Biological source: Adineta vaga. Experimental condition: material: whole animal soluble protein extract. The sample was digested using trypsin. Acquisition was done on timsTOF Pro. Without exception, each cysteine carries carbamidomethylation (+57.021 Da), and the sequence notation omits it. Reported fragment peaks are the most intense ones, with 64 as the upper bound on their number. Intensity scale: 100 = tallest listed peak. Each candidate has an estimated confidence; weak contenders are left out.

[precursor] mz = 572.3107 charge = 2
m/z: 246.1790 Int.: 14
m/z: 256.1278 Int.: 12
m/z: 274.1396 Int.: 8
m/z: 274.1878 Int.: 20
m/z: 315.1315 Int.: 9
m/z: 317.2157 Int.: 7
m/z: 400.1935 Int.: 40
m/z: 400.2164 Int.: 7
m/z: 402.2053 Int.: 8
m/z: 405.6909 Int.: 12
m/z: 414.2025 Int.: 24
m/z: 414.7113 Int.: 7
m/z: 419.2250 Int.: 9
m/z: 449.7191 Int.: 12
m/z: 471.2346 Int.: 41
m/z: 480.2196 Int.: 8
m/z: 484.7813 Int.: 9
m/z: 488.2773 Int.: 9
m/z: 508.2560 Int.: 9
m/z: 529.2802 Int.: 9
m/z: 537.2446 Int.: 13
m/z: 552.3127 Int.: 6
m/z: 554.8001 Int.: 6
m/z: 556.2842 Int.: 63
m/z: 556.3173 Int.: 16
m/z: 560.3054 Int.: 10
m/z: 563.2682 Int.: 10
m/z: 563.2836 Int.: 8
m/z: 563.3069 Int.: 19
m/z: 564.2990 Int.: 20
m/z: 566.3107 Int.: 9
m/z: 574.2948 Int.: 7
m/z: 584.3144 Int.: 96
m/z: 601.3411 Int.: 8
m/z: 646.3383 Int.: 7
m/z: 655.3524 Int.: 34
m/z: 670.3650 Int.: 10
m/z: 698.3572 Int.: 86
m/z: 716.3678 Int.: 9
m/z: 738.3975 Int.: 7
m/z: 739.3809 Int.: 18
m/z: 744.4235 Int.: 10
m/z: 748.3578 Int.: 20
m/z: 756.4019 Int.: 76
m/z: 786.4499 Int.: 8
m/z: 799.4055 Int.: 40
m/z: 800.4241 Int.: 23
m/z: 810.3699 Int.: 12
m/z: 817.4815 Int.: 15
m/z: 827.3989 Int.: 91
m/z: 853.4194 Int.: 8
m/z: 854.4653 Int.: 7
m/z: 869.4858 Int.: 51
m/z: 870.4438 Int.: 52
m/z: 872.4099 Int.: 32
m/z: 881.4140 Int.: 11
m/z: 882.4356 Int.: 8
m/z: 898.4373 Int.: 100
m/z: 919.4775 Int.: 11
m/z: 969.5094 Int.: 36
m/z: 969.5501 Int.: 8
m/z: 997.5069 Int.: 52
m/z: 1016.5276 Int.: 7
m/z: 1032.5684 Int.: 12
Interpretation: RQDALNEAVK
Probability: 0.99
Elemental formula: C47H82N16O17 | Theoretical neutral mass: 1142.6044 Da | Precursor mass error: +2.2 ppm | Intensity explained: 57% | Cleavages seen: 7 of 9 | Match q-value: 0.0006 | Residues the ladder does not order: R1-D3
Identified fragments: 246.1790 [y_2+] | 315.1315 [int. QDA] | 317.2157 [y_3+] | 400.1935 [b_3+] | 405.6909 [b_7-NH3++] | 414.2025 [b_7++] | 449.7191 [b_8++] | 471.2346 [b_4+] | 556.3173 [a_5+] | 560.3054 [y_5+] | 563.3069 [prec-H2O++] | 566.3107 [b_5-H2O+] | 584.3144 [b_5+] | 670.3650 [a_6+] | 698.3572 [b_6+] | 744.4235 [y_7+] | 799.4055 [a_7+] | 810.3699 [b_7-NH3+] | 827.3989 [b_7+] | 870.4438 [a_8+] | 881.4140 [b_8-NH3+] | 898.4373 [b_8+] | 969.5094 [y_9-H2O+] | 997.5069 [b_9+]